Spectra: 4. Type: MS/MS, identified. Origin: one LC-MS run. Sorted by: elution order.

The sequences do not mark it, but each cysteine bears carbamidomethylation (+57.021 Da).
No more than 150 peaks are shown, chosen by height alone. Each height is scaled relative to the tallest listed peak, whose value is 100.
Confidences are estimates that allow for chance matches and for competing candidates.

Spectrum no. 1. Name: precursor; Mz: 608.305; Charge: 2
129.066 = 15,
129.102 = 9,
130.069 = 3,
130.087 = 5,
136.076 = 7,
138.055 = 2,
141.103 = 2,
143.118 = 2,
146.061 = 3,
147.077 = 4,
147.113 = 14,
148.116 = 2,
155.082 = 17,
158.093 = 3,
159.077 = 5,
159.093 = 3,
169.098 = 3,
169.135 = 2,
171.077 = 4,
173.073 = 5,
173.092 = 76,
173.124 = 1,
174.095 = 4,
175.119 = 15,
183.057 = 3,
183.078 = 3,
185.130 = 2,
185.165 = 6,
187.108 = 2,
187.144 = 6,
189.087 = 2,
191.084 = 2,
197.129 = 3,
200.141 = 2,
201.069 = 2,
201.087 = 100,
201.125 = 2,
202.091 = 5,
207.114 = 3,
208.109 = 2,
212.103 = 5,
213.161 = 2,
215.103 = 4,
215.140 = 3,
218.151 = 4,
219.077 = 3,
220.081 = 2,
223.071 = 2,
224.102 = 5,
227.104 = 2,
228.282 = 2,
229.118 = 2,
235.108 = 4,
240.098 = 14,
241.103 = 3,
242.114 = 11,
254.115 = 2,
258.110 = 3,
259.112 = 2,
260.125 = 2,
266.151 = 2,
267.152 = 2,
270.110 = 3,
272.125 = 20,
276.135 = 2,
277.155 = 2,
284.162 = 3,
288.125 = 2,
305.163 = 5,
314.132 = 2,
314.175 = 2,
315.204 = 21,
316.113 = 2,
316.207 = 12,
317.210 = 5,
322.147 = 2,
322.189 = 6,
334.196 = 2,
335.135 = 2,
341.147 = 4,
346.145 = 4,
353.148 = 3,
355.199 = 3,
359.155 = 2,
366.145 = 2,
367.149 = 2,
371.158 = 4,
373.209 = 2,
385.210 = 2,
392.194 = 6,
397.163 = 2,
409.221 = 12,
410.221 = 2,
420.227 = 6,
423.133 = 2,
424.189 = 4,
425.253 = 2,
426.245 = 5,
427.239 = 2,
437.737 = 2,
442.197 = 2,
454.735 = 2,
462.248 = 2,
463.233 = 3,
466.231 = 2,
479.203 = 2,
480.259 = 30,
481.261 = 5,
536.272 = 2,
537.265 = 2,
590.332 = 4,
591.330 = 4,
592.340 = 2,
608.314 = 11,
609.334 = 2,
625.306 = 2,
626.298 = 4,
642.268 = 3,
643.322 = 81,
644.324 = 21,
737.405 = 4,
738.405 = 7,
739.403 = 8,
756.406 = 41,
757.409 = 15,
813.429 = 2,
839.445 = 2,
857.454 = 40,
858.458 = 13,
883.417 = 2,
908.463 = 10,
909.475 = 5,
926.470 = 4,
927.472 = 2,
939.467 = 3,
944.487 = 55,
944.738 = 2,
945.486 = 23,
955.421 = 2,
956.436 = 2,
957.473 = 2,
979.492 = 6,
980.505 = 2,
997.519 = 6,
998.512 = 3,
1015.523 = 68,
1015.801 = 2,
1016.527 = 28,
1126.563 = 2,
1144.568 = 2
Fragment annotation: 201.087 (b2); 643.322 (y5); 173.092 (a2); 1015.523 (y9); 944.487 (y8); 756.406 (y6); 857.454 (y7); 480.259 (y4); 1016.527 (y9 isotope); 945.486 (y8 isotope); 644.324 (y5 isotope); 272.125 (b3); 175.119 (y1); 757.409 (y6 isotope); 858.458 (y7 isotope); 409.221 (y3); 242.114 (internal AST-H2O); 136.076 (imm(Y)); 997.519 (y9-H2O); 420.227 (y7-H2O++); 392.194 (y3-NH3); 322.189 (y2); 187.144 (internal TL-CO); 202.091 (b2 isotope); 159.077 (internal AS); 481.261 (y4 isotope); 305.163 (y2-NH3); 174.095 (a2 isotope); 235.108 (internal YA); 926.470 (y8-H2O); 171.077 (internal ST-H2O); 341.147 (b4-H2O); 626.298 (y5-NH3); 207.114 (internal YA-CO); 183.078 (b2-H2O); 197.129 (internal TL-H2O); 463.233 (y4-NH3); 158.093 (y1-NH3); 215.140 (internal TL); 359.155 (b4); 442.197 (b5-H2O); 277.155 (internal LY); 839.445 (y7-H2O); 410.221 (y3 isotope); 1126.563 (y10-H2O); 927.472 (y8-H2O isotope); 254.115 (b3-H2O); 260.125 (internal AST); 462.248 (y4-H2O); 1144.568 (y10); 189.087 (internal ST); 373.209 (internal ASTL); 625.306 (y5-H2O)
Candidates:
  AEASTLYASFR (99%)
Mods: none
Cleavages seen: 10 of 10
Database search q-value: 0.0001
From protein: Carboxylic ester hydrolase (JHE, Q8WSJ5)
Precursor neutral mass: 1214.595 Da
Stretches of unproven order: none

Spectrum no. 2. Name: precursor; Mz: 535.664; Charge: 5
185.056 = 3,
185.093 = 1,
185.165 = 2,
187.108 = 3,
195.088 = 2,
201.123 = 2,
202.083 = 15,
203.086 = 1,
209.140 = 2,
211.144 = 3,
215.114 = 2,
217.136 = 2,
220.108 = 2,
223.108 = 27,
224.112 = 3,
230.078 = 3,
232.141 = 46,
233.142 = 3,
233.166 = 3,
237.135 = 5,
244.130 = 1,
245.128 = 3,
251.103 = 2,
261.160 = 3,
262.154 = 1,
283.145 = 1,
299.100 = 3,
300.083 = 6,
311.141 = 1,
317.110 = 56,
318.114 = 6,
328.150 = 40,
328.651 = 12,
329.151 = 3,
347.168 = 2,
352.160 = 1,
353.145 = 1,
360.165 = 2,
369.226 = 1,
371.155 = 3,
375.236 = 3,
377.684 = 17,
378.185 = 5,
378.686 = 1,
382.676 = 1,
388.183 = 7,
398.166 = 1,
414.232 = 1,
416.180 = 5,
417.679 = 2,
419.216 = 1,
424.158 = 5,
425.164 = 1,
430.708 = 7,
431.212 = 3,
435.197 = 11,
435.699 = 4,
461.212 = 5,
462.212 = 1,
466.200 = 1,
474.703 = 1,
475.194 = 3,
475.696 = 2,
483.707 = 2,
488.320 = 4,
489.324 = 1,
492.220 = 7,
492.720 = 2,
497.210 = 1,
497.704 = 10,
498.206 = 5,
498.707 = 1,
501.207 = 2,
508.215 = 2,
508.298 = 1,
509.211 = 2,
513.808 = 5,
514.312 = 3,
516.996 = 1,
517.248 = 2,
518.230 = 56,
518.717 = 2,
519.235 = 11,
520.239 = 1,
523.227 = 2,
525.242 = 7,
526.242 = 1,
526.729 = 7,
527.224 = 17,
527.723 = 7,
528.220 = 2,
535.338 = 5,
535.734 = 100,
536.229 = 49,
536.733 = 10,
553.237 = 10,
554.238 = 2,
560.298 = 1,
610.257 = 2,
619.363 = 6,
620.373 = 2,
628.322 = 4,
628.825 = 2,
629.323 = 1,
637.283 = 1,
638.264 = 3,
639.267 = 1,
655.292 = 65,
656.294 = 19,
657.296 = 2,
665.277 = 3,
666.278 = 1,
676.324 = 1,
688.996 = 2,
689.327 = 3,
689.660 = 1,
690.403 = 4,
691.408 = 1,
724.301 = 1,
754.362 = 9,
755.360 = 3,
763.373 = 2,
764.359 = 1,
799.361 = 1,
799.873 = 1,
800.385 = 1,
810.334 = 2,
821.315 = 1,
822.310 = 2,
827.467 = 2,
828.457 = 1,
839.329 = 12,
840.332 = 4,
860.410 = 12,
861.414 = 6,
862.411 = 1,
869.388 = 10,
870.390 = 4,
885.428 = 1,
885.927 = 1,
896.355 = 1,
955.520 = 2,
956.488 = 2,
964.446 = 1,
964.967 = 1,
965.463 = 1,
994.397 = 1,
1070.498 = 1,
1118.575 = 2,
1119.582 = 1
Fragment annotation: 223.108 (a2); 860.410 (b15++); 619.363 (y5); 488.320 (y4); 628.322 (y10++); 690.403 (y6); 224.112 (a2 isotope); 245.128 (y2-NH3); 375.236 (y3); 689.327 (y18+++ isotope); 251.103 (b2); 688.996 (y18+++); 628.825 (y10++ isotope); 827.467 (y7); 1118.575 (y9); 955.520 (y8); 691.408 (y6 isotope); 262.154 (y2); 964.446 (y17++); 1119.582 (y9 isotope); 398.166 (b3); 689.660 (y18+++ 2nd isotope); 414.232 (y7++); 489.324 (y4 isotope); 885.927 (y15++ isotope); 885.428 (y15++); 629.323 (y10++ 2nd isotope); 419.216 (y10+++)
Candidates:
  SYFLVHGTADDNVHYQHAMLISR (90%)
Mods: none
Cleavages seen: 14 of 22
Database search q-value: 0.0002
Precursor neutral mass: 2673.284 Da
Stretches of unproven order: S1-Y2, L4-V5, G7-T8, A9-V13, S22-R23

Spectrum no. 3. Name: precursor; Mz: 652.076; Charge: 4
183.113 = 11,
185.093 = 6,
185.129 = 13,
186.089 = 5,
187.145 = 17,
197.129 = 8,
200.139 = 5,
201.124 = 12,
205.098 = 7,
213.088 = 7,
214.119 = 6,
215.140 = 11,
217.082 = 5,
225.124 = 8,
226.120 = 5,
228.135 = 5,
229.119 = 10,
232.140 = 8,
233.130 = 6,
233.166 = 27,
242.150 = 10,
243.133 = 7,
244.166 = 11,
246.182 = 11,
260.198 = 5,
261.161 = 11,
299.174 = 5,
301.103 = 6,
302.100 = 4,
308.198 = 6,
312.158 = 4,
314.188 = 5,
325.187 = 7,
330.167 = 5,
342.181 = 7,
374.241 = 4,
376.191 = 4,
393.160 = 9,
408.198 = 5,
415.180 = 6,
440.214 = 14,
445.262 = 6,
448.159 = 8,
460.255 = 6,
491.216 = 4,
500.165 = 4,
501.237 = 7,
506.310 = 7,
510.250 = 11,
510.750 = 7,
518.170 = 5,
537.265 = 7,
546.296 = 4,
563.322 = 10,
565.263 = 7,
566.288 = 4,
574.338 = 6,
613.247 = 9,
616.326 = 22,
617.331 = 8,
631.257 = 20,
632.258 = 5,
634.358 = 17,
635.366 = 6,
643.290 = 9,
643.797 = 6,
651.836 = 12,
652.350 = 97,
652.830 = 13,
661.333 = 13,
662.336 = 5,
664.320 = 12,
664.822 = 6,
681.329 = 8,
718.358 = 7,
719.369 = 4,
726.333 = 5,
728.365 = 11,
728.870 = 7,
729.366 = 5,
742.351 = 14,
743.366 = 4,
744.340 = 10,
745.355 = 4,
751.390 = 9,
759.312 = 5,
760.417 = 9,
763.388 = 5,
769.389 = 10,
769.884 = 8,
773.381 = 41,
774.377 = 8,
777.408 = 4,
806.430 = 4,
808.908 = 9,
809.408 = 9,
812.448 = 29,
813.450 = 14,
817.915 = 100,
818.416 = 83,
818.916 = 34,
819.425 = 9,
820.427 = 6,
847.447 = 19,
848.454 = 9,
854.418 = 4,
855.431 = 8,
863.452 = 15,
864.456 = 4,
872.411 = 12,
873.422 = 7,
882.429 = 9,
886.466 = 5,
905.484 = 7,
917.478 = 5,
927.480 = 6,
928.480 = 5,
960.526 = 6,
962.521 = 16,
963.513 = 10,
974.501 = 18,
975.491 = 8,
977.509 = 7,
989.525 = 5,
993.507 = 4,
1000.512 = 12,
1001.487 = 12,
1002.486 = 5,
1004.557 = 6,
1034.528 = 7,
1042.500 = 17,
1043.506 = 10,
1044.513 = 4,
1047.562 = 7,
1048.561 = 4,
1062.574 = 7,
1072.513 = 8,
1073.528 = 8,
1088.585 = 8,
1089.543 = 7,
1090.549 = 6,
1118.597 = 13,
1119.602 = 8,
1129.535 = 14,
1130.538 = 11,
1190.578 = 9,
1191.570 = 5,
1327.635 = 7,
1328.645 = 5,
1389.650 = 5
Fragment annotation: 817.915 (y16++); 818.416 (y16++ isotope); 818.916 (y16++ 2nd isotope); 631.257 (b6); 974.501 (y10); 634.358 (y6); 661.333 (internal PPIHTD); 664.320 (y13++); 872.411 (b9); 201.124 (a2); 246.182 (y2); 563.322 (y5); 229.119 (b2); 744.340 (b7); 242.150 (internal IAG); 769.389 (y15++); 809.408 (y16-H2O++ isotope); 613.247 (b6-H2O); 819.425 (y16++ 3rd isotope); 1190.578 (y12); 808.908 (y16-H2O++); 769.884 (y15++ isotope); 1327.635 (y13); 325.187 (internal AGVP); 415.180 (b4); 635.366 (y6 isotope); 308.198 (internal PPI); 664.822 (y13++ isotope); 226.120 (internal AGP); 632.258 (b6 isotope); 917.478 (y9); 726.333 (b7-H2O); 330.167 (internal SEI); 1328.645 (y13 isotope); 228.135 (internal AGV); 662.336 (internal PPIHTD isotope); 302.100 (internal DAD); 546.296 (y5-NH3); 312.158 (internal SEI-H2O)
Candidates:
  LDADSEIAGVPPIHTDGPGEAGPYVK (99%)
Mods: none
Cleavages seen: 14 of 25
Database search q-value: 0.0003
Precursor neutral mass: 2604.275 Da
Stretches of unproven order: L1-D2, A3-D4, S5-E6, A8-G9, P12-I13, T15-D16, P18-E20, G22-Y24, V25-K26
Probably co-isolated: AIASLSWGQTIR, charge 2, m/z 651.86; its peaks: 185.129 (b2); 760.417 (y6); 847.447 (y7); 960.526 (y8); 1047.562 (y9); 1118.597 (y10)

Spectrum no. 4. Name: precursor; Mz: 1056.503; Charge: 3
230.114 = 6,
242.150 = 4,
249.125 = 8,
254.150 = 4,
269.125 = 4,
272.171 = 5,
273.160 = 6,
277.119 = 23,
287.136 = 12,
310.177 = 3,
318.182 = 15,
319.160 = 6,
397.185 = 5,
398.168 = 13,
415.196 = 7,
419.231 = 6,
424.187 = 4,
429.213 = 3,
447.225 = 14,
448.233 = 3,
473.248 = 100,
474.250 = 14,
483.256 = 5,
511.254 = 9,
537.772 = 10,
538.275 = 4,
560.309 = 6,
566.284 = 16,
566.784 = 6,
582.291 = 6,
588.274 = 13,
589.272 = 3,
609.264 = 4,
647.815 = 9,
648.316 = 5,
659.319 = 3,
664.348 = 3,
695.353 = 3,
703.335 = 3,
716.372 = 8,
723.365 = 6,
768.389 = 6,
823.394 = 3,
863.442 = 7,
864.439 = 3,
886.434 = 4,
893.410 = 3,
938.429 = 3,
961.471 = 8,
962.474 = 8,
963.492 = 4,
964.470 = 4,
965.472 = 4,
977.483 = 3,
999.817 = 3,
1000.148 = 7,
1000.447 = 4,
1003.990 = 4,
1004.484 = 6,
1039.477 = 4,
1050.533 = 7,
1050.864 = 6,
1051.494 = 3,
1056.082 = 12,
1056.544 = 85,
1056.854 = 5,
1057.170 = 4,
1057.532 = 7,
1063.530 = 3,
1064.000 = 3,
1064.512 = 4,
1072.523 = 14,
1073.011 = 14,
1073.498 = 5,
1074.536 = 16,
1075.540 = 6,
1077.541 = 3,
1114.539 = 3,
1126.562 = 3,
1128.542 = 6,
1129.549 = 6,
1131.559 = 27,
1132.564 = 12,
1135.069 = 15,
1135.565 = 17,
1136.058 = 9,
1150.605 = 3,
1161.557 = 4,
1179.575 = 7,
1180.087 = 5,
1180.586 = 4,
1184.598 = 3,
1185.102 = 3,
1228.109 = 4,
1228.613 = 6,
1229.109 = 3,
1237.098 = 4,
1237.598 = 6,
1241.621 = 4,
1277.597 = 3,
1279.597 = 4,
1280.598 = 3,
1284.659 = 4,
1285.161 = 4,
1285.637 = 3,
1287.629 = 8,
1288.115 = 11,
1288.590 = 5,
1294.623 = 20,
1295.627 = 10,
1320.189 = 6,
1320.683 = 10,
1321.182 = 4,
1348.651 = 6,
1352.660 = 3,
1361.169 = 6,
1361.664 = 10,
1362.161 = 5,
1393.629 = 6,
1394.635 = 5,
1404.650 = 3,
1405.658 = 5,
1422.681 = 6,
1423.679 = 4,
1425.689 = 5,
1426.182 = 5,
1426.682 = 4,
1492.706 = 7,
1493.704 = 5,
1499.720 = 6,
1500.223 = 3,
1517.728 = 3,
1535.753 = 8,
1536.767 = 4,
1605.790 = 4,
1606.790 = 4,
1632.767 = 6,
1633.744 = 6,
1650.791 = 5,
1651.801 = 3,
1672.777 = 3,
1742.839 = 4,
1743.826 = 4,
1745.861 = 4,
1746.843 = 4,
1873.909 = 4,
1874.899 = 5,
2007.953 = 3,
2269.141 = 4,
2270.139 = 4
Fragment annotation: 473.248 (y4); 1131.559 (y10); 277.119 (internal FE); 1294.623 (y11); 566.284 (y10++); 1074.536 (y9); 318.182 (b3); 447.225 (b4); 1072.523 (y18++); 474.250 (y4 isotope); 588.274 (y5); 1132.564 (y10 isotope); 1361.664 (y23++ isotope); 537.772 (y9++); 1295.627 (y11 isotope); 647.815 (y11++); 716.372 (y6); 1287.629 (y22++); 249.125 (internal FT); 1535.753 (y13); 863.442 (y7); 1179.575 (y20++); 1632.767 (b14); 1361.169 (y23++); 1237.598 (y21++ isotope); 1004.484 (y17++ isotope); 1499.720 (b13-H2O); 1075.540 (y9 isotope); 419.231 (a4); 1422.681 (y12); 566.784 (y10++ isotope); 768.389 (y13++); 1426.182 (y24++ isotope); 648.316 (y11++ isotope); 1405.658 (y12-NH3); 1425.689 (y24++); 1650.791 (y14); 1874.899 (b16 isotope); 1362.161 (y23++ 2nd isotope); 1536.767 (y13 isotope); 1746.843 (y15-NH3); 1237.098 (y21++); 538.275 (y9++ isotope); 1161.557 (b10); 1003.990 (y17++); 1873.909 (b16); 242.150 (internal LQ); 1423.679 (y12 isotope); 1426.682 (y24++ 2nd isotope); 1745.861 (b15); 269.125 (internal GPN); 424.187 (internal FEF); 977.483 (y8); 1404.650 (b12); 703.335 (y12-NH3++); 589.272 (y5 isotope); 1651.801 (y14 isotope); 1064.000 (y18-NH3++); 864.439 (y7 isotope); 448.233 (b4 isotope); 1277.597 (y11-NH3); 695.353 (b6); 429.213 (b4-H2O); 1114.539 (y10-NH3); 893.410 (b8-H2O); 1352.660 (y23-NH3++); 1517.728 (b13)
Candidates:
  GIFEFTDTIHNEIDLQYGPNFKDPNSR (90%)
Mods: none
Cleavages seen: 19 of 26
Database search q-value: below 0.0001
Precursor neutral mass: 3166.487 Da
Stretches of unproven order: G1-F3, T8-I9, N11-E12, P24-R27

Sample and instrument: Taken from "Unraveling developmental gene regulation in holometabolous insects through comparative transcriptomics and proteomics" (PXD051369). The sample is from Bombyx mori. Experimental condition: material: whole animal; time: pupa, day 3 post-pupation; stage: pupa. The protease here was trypsin. Spectra were recorded on Orbitrap Exploris 480 using HCD fragmentation.